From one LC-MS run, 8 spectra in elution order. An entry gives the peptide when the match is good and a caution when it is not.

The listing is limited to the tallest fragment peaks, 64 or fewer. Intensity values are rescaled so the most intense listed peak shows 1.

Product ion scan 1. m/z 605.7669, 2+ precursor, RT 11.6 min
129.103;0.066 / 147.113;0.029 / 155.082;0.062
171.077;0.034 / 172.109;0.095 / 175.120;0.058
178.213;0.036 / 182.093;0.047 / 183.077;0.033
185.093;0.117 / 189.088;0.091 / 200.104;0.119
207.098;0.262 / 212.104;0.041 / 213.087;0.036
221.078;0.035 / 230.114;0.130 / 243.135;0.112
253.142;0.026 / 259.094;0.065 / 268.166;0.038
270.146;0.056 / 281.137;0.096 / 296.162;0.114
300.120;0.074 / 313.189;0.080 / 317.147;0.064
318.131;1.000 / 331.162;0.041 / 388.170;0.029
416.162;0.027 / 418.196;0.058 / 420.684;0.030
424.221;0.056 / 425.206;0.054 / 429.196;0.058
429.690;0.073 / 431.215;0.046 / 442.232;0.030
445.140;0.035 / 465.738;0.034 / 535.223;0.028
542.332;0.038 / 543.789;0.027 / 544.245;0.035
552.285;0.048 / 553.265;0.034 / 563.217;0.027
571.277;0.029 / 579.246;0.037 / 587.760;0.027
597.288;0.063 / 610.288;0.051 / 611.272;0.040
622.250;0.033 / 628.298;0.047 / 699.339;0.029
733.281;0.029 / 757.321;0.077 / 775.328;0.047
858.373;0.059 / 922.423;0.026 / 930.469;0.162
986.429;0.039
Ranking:
- QALEEGM[+15.9949]TQTS - 0.99
Chemical formula: C47H79N13O22S | Backbone bonds with an ion: 7 of 10 | Source protein: Histone-lysine N-methyltransferase SETD5 (SETD5, Q9C0A6) | Measured neutral mass: 1209.519 Da | Termini: one end was not made by the enzyme
Peak identities: a2 172.109, b2-H2O 182.093, b2-NH3 183.077, y2-H2O 189.088, b2 200.104, y2 207.098, TQ-H2O internal 212.104, TQ internal 230.114, LE internal 243.135, EE internal 259.094, b3-NH3 296.162, b3 313.189, y3-H2O 317.147, y3-NH3 318.131, TQT internal 331.162, y4-H2O 418.196, b4-H2O 424.221, b4-NH3 425.206, b4 442.232, b5-H2O 553.265, b5 571.277, b6-H2O 610.288, b6-NH3 611.272, y6-H2O 622.250, b6 628.298, b7-H2O 757.321, b7 775.328, b8-H2O 858.373, b9-H2O 986.429

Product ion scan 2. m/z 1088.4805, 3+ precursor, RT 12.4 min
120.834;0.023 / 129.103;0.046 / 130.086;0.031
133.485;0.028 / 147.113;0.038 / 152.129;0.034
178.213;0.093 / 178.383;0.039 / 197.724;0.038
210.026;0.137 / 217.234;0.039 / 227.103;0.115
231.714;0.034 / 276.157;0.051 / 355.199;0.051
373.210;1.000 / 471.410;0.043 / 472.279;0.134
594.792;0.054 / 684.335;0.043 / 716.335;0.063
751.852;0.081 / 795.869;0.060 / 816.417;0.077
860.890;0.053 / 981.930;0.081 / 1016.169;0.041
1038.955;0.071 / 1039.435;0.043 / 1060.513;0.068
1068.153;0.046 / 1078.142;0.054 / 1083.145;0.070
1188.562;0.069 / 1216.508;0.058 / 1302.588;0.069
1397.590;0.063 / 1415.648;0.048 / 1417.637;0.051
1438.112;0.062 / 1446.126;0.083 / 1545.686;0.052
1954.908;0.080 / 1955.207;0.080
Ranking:
- RKELEM[+15.9949]EQQNEASEENN[+0.9840]DQQSQEVPEK - 0.40
- RKELEM[+15.9949]EQQNEASEEN[+0.9840]NDQQSQEVPEK - 0.35
Measured neutral mass: 3262.420 Da
Peak identities (best match): y1-H2O 129.103, y1-NH3 130.086, y1 147.113, PE internal 227.103, y2 276.157, y3-H2O 355.199, y3 373.210, y4 472.279, b9²⁺ 594.792, b11²⁺ 716.335, b12²⁺ 751.852, y7 816.417, b17²⁺ 1038.955, b8 1060.513, b9 1188.562, y11 1302.588, b24²⁺ 1446.126, y13 1545.686

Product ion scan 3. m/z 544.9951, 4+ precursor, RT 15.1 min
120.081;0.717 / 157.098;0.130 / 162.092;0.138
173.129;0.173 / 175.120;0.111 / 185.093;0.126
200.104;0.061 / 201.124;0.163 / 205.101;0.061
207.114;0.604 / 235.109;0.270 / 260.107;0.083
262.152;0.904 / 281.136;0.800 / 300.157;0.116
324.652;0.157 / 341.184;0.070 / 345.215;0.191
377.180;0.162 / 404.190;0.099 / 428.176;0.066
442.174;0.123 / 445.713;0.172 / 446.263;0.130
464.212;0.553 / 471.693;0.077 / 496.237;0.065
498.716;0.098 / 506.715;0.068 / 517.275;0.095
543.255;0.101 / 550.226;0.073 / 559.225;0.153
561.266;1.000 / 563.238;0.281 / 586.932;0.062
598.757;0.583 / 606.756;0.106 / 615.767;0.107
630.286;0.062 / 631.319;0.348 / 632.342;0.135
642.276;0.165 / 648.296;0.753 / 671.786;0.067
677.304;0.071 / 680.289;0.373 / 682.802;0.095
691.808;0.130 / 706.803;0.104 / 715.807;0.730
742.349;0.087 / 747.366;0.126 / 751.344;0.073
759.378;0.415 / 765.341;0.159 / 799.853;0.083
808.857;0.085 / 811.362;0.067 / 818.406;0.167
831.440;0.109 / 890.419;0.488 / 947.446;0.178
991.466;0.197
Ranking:
- FSPSHSSM[+15.9949]SH[+15.9949]LEAVSPSDSR - 0.55
- FSPSH[+15.9949]SSM[+15.9949]SHLEAVSPSDSR - 0.10
Measured neutral mass: 2175.951 Da
Peak identities (best match): imm(F) 120.081, SP-CO internal 157.098, y1 175.120, SP internal 185.093, a2 207.114, b2 235.109, y2 262.152, y5²⁺ 281.136, EAV internal 300.157, y6²⁺ 324.652, y3 377.180, y4 464.212, y5-H2O 543.255, b10²⁺ 559.225, y5 561.266, y16³⁺ 586.932, b11-H2O²⁺ 606.756, b11²⁺ 615.767, y6-H2O 630.286, y6 648.296, y19³⁺ 677.304, b12²⁺ 680.289, b13-H2O²⁺ 706.803, b13²⁺ 715.807, y7 747.366, b14²⁺ 765.341, b15-H2O²⁺ 799.853, b15²⁺ 808.857, y15²⁺ 811.362, y8 818.406, y9 947.446

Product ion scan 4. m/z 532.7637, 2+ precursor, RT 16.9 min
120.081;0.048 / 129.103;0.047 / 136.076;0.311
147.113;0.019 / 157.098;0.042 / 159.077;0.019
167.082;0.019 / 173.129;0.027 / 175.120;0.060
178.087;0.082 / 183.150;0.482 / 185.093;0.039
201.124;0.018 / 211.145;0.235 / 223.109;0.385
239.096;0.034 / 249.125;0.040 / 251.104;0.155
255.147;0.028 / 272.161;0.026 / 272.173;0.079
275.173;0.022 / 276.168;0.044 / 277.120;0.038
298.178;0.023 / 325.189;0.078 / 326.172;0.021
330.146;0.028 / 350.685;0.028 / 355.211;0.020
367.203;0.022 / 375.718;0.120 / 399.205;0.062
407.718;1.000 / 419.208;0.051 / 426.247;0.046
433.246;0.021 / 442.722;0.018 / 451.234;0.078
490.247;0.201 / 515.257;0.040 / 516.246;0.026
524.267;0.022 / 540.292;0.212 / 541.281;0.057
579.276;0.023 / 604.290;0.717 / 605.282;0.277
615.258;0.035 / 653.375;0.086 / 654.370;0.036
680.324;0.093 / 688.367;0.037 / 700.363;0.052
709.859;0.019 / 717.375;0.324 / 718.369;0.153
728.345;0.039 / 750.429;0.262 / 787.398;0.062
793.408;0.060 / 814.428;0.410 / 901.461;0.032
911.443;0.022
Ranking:
- YSPLNAM[+15.9949]PR - 0.99
Chemical formula: C46H73N13O14S | Backbone bonds with an ion: 8 of 8 | Source protein: Histone-lysine N-methyltransferase SETD5 (SETD5, Q9C0A6) | Measured neutral mass: 1063.513 Da | Termini: one end was not made by the enzyme
Peak identities: imm(Y) 136.076, SP-CO internal 157.098, SP-H2O internal 167.082, y1 175.120, PL-CO internal 183.150, SP internal 185.093, PL internal 211.145, a2 223.109, b2 251.104, y2-NH3 255.147, y2 272.173, SPL internal 298.178, PLN internal 325.189, b3-H2O 330.146, y3-CH4SO 355.211, y7-CH4SO²⁺ 375.718, y7-NH3²⁺ 399.205, y7²⁺ 407.718, y3 419.208, y4-CH4SO 426.247, y8-NH3²⁺ 442.722, y8²⁺ 451.234, y4 490.247, y5-CH4SO 540.292, y5 604.290, y6-CH4SO 653.375, y6 717.375, y7-CH4SO 750.429, y7 814.428, y8 901.461

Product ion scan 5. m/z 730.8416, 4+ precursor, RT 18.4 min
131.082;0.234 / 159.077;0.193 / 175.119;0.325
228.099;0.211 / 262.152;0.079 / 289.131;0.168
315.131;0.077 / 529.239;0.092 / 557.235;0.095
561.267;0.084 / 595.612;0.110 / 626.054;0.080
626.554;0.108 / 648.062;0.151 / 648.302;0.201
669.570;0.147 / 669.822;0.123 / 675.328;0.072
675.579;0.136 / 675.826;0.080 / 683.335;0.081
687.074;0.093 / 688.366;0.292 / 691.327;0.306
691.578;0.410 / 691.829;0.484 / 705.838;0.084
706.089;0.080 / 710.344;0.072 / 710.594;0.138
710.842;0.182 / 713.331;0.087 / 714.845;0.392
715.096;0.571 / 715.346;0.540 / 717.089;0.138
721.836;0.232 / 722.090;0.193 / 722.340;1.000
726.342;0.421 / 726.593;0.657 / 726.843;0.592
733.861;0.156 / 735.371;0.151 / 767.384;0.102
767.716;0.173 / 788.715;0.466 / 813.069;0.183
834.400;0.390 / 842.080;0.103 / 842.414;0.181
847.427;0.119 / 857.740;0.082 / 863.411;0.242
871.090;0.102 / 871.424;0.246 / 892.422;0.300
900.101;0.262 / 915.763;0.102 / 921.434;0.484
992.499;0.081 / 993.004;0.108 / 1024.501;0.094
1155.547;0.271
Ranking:
- GTSSSHC[+57.0215]RPQENISSRW[+15.9949]M[+15.9949]VPTSVER - 0.70
Measured neutral mass: 2919.337 Da
Peak identities: a2 131.082, b2 159.077, y1 175.119, b3-H2O 228.099, b4-H2O 315.131, a6 529.239, b6 557.235, b16³⁺ 595.612, y22⁴⁺ 669.570, y22⁴⁺ isotope 669.822, y17³⁺ 683.335, y6 688.366, y23⁴⁺ 691.327, y23⁴⁺ isotope 691.578, y23⁴⁺ 2nd isotope 691.829, precursor-CH4SO⁴⁺ 714.845, precursor-CH4SO⁴⁺ isotope 715.096, precursor-CH4SO⁴⁺ 2nd isotope 715.346, precursor-H2O⁴⁺ 726.342, precursor-NH3⁴⁺ 726.593, precursor-NH3⁴⁺ isotope 726.843, y12²⁺ 733.861, y18³⁺ 735.371, y19³⁺ 788.715, y20³⁺ 834.400, y14²⁺ 847.427, y21³⁺ 863.411, y22³⁺ 892.422, y23³⁺ 921.434, y17-CH4SO²⁺ 992.499, y17-CH4SO²⁺ isotope 993.004, y17²⁺ 1024.501

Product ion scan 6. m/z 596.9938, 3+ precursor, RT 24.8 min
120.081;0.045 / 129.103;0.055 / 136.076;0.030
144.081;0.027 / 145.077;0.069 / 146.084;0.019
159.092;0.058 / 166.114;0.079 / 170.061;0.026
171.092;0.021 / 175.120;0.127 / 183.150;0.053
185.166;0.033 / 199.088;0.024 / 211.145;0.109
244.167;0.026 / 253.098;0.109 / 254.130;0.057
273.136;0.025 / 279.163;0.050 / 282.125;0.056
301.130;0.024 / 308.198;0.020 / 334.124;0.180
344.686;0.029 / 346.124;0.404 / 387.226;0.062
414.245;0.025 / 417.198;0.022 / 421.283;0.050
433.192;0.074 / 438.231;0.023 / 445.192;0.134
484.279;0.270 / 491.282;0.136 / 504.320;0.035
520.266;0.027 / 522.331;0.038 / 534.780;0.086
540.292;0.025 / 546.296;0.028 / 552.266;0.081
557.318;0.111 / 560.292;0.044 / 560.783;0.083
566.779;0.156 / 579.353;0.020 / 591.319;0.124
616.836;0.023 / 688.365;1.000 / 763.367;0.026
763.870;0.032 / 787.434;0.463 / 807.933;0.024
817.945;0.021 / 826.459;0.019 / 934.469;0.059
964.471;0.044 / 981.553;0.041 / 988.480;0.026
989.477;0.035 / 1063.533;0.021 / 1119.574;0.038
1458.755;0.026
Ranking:
- HYIR[+14.0157]FGSPFIPERR - 0.70
Measured neutral mass: 1787.960 Da
Peak identities: imm(F) 120.081, imm(Y) 136.076, y2²⁺ 166.114, y1 175.120, a2 273.136, y4²⁺ 279.163, b2 301.130, b7²⁺ 438.231, y4-NH3 540.292, y4 557.318, b9²⁺ 560.292, precursor-NH3³⁺ 591.319, b10²⁺ 616.836, b13²⁺ 807.933, y13-NH3²⁺ 817.945, y13²⁺ 826.459, b9 1119.574, b12 1458.755

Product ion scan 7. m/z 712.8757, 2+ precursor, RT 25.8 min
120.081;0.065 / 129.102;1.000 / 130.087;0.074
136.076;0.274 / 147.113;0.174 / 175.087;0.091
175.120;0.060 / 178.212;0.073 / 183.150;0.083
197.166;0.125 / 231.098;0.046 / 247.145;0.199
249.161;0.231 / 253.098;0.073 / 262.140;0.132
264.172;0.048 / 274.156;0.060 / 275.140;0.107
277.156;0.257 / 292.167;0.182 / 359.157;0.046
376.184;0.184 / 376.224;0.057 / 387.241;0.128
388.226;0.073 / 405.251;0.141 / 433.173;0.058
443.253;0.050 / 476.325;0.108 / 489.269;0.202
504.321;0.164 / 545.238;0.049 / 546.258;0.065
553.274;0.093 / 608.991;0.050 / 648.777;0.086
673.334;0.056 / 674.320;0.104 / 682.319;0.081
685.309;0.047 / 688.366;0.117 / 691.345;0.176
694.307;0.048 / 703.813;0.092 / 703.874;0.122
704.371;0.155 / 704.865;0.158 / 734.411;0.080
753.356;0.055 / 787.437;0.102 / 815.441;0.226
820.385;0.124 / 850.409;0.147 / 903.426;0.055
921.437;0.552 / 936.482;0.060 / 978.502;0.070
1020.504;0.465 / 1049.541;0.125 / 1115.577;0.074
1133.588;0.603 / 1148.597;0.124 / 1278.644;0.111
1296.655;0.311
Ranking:
- KYLVTEW[+15.9949]LNDK - 0.90
Chemical formula: C66H101N15O20 | Backbone bonds with an ion: 10 of 10 | Source protein: Histone-lysine N-methyltransferase SETD5 (SETD5, Q9C0A6) | Measured neutral mass: 1423.737 Da
Peak identities: y1-H2O 129.102, y1-NH3 130.087, imm(Y) 136.076, y1 147.113, TE internal 231.098, YL-CO internal 249.161, y2 262.140, a2 264.172, b2-H2O 274.156, b2-NH3 275.140, YL internal 277.156, b2 292.167, y3-NH3 359.157, y3 376.184, YLV internal 376.224, b3-H2O 387.241, b3-NH3 388.226, b3 405.251, TEW[+15.9949] internal 433.173, LVTE internal 443.253, a4 476.325, y4 489.269, b4 504.321, W[+15.9949]LND internal 545.238, TEW[+15.9949]L internal 546.258, y5-H2O 673.334, y5-NH3 674.320, y5 691.345, precursor-H2O²⁺ 703.874, precursor-NH3²⁺ 704.371, b6 734.411, y6 820.385, y7-H2O 903.426, y7 921.437, b7 936.482, y8 1020.504, y9-H2O 1115.577, y9 1133.588, b10 1278.644, y10 1296.655

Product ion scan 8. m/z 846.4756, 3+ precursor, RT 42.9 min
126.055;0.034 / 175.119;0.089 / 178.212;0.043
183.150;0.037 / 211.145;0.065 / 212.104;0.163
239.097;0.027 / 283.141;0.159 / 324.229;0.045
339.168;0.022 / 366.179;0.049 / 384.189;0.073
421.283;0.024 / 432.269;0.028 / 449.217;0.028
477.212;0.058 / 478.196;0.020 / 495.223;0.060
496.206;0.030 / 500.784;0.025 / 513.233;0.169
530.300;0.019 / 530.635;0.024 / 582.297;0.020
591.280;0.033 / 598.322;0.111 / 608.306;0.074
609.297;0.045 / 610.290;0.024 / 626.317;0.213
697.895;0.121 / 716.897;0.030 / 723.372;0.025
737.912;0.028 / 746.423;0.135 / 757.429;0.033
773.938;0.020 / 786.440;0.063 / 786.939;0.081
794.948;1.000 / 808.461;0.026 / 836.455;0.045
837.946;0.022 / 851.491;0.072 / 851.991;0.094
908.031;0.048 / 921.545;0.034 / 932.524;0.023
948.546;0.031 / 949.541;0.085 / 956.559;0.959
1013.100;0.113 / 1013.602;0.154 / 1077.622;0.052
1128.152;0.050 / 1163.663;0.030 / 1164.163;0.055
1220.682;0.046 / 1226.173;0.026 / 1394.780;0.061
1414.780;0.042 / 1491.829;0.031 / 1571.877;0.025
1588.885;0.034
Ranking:
- PNATELPLLPPPPSLPTIGAETRR - 0.99
Chemical formula: C114H189N31O34 | Backbone bonds with an ion: 14 of 23 | Source protein: Histone-lysine N-methyltransferase SETD5 (SETD5, Q9C0A6) | Measured neutral mass: 2536.405 Da | Termini: one end was not made by the enzyme
Peak identities: y1 175.119, LP-CO internal 183.150, LP internal 211.145, b2 212.104, b3 283.141, LPL internal 324.229, b4-H2O 366.179, b4 384.189, PLLP internal 421.283, y3 432.269, b5-H2O 495.223, b5-NH3 496.206, y9²⁺ 500.784, b5 513.233, a6 598.322, b6-H2O 608.306, b6 626.317, y13²⁺ 697.895, b7 723.372, y14-NH3²⁺ 737.912, y14²⁺ 746.423, y15-NH3²⁺ 786.440, y15-NH3²⁺ isotope 786.939, y15²⁺ 794.948, a8 808.461, b8 836.455, y16²⁺ 851.491, y16²⁺ isotope 851.991, y17²⁺ 908.031, a9 921.545, b9 949.541, y18²⁺ 956.559, y19²⁺ 1013.100, y19²⁺ isotope 1013.602, y20²⁺ 1077.622, y21²⁺ 1128.152, y22²⁺ 1163.663, y22²⁺ isotope 1164.163, y23²⁺ 1220.682, y13 1394.780, y14 1491.829, y15 1588.885

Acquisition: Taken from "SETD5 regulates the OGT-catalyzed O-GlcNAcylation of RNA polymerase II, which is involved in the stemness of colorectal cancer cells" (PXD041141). Biological source: Homo sapiens. The study asks how SETD5 drives stemness of colorectal cancer cells and whether it mediates OGT-catalyzed O-GlcNAcylation of RNA polymerase II. For mass spectrometry, Flag-tagged SETD5 was expressed in HEK293T cells together with OGT under OGA inhibitor (Thiamet-G) treatment, immunoprecipitated, and gel-digested to map its O-GlcNAcylation sites. Sample conditions: strain: HEK293T; material: cells, anti-FLAG immunoprecipitate (SETD5 gel band); genotype: Flag-SETD5 and OGT overexpression; treatment: Thiamet-G (OGA inhibitor); extract: anti-FLAG immunoprecipitation, in-gel tryptic digest. Enzymatic digestion was performed using trypsin. Fragmentation: HCD; instrument: Orbitrap Fusion Lumos.